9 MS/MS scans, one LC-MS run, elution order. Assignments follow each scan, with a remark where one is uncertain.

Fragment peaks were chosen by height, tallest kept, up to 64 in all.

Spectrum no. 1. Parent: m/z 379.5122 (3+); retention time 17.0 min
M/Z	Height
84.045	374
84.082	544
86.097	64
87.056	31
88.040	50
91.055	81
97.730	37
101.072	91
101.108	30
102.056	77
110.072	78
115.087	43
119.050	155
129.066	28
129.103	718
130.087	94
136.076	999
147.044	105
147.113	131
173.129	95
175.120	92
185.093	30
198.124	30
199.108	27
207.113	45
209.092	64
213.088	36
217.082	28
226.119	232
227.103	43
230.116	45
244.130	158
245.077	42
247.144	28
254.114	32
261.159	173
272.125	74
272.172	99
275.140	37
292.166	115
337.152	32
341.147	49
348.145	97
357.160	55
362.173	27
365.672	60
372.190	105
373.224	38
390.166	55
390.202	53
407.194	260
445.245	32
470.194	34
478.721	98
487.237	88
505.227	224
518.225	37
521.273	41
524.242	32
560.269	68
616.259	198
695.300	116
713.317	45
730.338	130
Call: YKDPQDENK 0.99
Fragment annotation: {"136.076": "immonium Y", "129.103": "y1-H2O", "84.082": "immonium K-NH3", "84.045": "immonium E-H2O", "407.194": "b3", "226.119": "internal PQ", "505.227": "y4", "616.259": "y5-NH3", "261.159": "y2", "244.130": "y2-NH3", "147.113": "y1", "730.338": "y6", "292.166": "b2", "372.190": "y3-H2O", "478.721": "y8-NH3++", "130.087": "y1-NH3", "101.072": "immonium Q", "487.237": "y8++", "102.056": "immonium E", "365.672": "y6++", "357.160": "y6-NH3++", "390.166": "b3-NH3", "390.202": "y3", "88.040": "immonium D", "341.147": "internal DPQ", "713.317": "y6-NH3", "245.077": "internal DE", "275.140": "b2-NH3", "213.088": "internal DP", "87.056": "immonium N", "185.093": "internal DP-CO", "101.108": "immonium K", "198.124": "internal PQ-CO", "217.082": "internal DE-CO"}

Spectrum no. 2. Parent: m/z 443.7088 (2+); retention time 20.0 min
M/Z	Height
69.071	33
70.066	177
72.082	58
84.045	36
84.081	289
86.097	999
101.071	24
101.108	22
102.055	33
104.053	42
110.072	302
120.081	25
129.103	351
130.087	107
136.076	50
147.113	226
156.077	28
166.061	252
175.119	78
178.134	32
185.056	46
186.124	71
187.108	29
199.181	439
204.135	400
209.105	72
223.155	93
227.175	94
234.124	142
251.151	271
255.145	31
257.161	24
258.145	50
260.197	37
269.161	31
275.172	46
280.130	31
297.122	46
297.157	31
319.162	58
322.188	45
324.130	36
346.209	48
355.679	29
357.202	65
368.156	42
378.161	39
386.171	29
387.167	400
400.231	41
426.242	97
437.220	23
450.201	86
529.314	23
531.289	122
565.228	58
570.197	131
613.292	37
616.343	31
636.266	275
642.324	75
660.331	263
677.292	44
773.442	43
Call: IHADMDGK 0.99
Fragment annotation: {"86.097": "immonium L/I", "204.135": "y2", "387.167": "y7++", "129.103": "y1-H2O", "110.072": "immonium H", "84.081": "immonium K-NH3", "636.266": "y6", "251.151": "b2", "147.113": "y1", "130.087": "y1-NH3", "223.155": "a2", "450.201": "y4", "209.105": "internal HA", "186.124": "y2-H2O", "565.228": "y5", "319.162": "y3", "322.188": "b3", "104.053": "immonium M", "378.161": "y7-H2O++", "324.130": "internal HAD", "187.108": "y2-NH3", "437.220": "b4", "101.108": "immonium K"}

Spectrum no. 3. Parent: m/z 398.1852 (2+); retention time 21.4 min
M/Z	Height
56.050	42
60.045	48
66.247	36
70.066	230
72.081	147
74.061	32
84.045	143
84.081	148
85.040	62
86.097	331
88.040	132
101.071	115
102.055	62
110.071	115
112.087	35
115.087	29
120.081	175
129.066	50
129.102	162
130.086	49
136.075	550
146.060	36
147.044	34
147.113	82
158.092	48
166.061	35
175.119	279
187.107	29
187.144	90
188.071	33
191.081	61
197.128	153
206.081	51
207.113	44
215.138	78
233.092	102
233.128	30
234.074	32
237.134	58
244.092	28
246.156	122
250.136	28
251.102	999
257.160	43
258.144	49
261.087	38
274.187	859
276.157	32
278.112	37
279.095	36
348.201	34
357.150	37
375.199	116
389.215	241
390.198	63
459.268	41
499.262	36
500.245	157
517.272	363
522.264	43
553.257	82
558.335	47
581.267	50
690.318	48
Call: EGSFEAR 0.90
Fragment annotation: {"175.119": "y1", "120.081": "immonium F", "84.045": "immonium E-H2O", "246.156": "y2", "375.199": "y3", "102.055": "a1", "60.045": "immonium S", "158.092": "y1-NH3", "522.264": "y4", "112.087": "immonium R-NH3"}

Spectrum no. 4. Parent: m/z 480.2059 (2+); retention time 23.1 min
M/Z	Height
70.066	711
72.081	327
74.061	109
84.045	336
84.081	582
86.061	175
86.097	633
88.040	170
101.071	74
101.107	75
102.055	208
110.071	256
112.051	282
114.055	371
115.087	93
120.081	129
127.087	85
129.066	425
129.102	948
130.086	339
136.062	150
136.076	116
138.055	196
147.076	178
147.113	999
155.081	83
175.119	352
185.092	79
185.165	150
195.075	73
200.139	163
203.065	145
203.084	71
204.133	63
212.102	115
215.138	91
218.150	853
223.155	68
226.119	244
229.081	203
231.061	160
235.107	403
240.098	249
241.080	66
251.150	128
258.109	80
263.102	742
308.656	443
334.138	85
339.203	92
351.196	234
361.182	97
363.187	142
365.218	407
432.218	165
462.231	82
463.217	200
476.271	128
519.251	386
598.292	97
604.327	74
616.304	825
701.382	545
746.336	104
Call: [+42.0106]-ADDPSAADR 0.99
Fragment annotation: {"616.304": "y6", "70.066": "immonium P", "308.656": "y6++", "519.251": "y5", "114.055": "b1", "175.119": "y1", "229.081": "b2", "86.061": "a1", "88.040": "immonium D", "432.218": "y4", "361.182": "y3", "598.292": "y6-H2O"}
Likely interfering peptide: EQPQLSEK, charge 2, m/z 479.75; its peaks: y1 147.113, b2 258.109, y3 363.187, y4 476.271, y5 604.327, y6 701.382

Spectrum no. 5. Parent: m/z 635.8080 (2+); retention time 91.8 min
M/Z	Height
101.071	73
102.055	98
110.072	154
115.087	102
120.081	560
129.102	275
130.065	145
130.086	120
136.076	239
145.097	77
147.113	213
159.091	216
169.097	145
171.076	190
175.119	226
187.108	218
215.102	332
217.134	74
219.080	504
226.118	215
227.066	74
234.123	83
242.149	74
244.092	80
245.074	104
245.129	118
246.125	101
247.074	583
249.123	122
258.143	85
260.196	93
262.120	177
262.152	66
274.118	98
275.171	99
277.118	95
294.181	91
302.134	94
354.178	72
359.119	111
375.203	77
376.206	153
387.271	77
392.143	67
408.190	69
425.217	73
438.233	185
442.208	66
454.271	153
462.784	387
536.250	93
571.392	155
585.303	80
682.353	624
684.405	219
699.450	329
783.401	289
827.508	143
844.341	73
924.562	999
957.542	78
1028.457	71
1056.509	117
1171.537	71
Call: VDSWTPFYQK 0.99
Fragment annotation: {"682.353": "y5", "120.081": "immonium F", "215.102": "b2", "783.401": "y6", "129.102": "y1-H2O", "136.076": "immonium Y", "187.108": "a2", "159.091": "immonium W", "147.113": "y1", "438.233": "y3", "130.086": "y1-NH3", "1056.509": "y8", "275.171": "y2", "302.134": "b3", "536.250": "internal PFYQ", "258.143": "y2-NH3", "585.303": "y4", "101.071": "immonium Q", "1171.537": "y9", "408.190": "internal PFY"}

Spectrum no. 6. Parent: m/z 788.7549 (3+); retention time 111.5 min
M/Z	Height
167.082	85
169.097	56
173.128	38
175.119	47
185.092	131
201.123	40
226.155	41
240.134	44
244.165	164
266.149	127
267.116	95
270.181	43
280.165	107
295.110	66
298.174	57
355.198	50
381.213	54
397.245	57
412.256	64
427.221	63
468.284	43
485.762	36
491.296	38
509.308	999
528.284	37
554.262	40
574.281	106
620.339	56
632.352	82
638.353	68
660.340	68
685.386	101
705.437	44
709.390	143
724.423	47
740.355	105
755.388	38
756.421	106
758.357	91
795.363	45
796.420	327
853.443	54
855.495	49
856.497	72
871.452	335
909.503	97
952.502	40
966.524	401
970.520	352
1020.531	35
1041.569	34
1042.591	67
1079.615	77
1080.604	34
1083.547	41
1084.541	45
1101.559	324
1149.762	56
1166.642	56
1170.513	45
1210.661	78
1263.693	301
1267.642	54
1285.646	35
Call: KQSTEPSIVMPSIGLSAEPPAPK 0.99
Fragment annotation: {"509.308": "y5", "966.524": "y10", "970.520": "b9", "871.452": "b8", "796.420": "y8", "1101.559": "b10", "1263.693": "y13", "244.165": "y2", "709.390": "y7", "185.092": "internal PS", "266.149": "internal PPA", "574.281": "b5", "740.355": "b7-H2O", "909.503": "y9", "167.082": "internal PS-H2O", "632.352": "y13++", "1079.615": "y11", "638.353": "y6", "412.256": "y4", "427.221": "b8-H2O++", "298.174": "y3-NH3", "397.245": "internal PSIV", "169.097": "internal PA", "620.339": "y6-H2O", "1166.642": "y12", "853.443": "b8-H2O", "1267.642": "b12-H2O", "355.198": "y7++", "1084.541": "b10-NH3", "240.134": "b2-NH3", "468.284": "internal PSIGL", "226.155": "y2-H2O", "1083.547": "b10-H2O", "952.502": "b9-H2O", "201.123": "internal SI", "173.128": "internal SI-CO", "528.284": "internal PSIVM", "485.762": "b9++", "1285.646": "b12"}

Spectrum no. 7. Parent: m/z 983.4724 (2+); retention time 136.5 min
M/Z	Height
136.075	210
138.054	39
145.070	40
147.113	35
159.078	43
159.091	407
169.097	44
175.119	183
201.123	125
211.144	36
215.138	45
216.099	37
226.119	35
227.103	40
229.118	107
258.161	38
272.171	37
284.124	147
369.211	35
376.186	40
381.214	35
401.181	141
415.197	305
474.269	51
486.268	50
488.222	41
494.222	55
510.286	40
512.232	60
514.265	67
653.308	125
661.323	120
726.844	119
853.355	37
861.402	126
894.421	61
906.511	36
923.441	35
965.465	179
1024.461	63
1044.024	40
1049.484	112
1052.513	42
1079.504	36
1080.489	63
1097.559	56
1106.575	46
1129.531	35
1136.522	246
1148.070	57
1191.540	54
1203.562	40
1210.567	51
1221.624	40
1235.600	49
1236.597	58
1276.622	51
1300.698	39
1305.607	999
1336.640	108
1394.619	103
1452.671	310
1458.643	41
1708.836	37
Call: LDWVFPQDASQEEVFR 0.99
Fragment annotation: {"1305.607": "y11", "159.091": "immonium W", "1452.671": "y12", "415.197": "b3", "175.119": "y1", "965.465": "y8", "401.181": "internal DWV", "201.123": "a2", "653.308": "y11++", "726.844": "y12++", "229.118": "b2", "514.265": "b4", "1080.489": "y9", "894.421": "y7", "1191.540": "y10-NH3", "486.268": "a4", "376.186": "internal EVF", "216.099": "internal SQ", "226.119": "internal PQ"}

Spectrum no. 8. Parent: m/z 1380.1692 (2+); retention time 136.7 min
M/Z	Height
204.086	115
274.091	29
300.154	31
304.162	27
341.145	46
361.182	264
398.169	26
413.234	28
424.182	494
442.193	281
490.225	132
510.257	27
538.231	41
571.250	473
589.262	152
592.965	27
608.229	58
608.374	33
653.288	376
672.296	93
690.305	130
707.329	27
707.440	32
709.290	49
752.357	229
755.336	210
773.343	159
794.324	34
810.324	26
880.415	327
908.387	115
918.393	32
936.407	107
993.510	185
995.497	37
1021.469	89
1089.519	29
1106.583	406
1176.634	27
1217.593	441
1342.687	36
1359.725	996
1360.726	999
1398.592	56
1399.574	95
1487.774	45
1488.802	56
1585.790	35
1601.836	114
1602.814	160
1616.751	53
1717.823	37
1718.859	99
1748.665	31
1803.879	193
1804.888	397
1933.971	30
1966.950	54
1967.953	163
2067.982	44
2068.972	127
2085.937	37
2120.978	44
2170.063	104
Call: LGELNIGMDSLGNEVPVLNQQC[+57.0215]SGSK 0.90
Fragment annotation: {"1217.593": "y11", "908.387": "y8", "1021.469": "y9", "1616.751": "y15", "538.231": "y5", "300.154": "b3", "413.234": "b4", "510.257": "b5-NH3"}

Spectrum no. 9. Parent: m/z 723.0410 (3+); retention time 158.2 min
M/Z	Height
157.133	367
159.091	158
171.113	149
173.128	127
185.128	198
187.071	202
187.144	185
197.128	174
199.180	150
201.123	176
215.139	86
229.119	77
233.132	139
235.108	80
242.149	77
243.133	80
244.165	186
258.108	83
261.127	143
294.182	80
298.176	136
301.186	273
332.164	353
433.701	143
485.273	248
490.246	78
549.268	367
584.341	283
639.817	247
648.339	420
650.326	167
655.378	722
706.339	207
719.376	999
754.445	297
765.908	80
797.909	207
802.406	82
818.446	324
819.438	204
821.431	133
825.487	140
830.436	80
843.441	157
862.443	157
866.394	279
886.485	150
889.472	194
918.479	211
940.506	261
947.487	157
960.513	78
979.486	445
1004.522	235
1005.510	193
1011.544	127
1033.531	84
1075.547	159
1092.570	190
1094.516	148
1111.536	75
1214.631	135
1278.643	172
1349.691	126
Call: IAQYKREC[+57.0215]PSIFAWEIR 0.60 / none of these 0.40
Fragment annotation: {"157.133": "a2", "639.817": "y10++", "1004.522": "y8-NH3", "185.128": "b2", "1278.643": "y10", "159.091": "immonium W", "821.431": "y6"}

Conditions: The sample derives from Mus musculus. Recorded for this sample: material: whole brain; genotype: wild type (Grb2 fl/fl control). The proteins had been digested by trypsin. Fragmentation: HCD; instrument: Q Exactive Plus.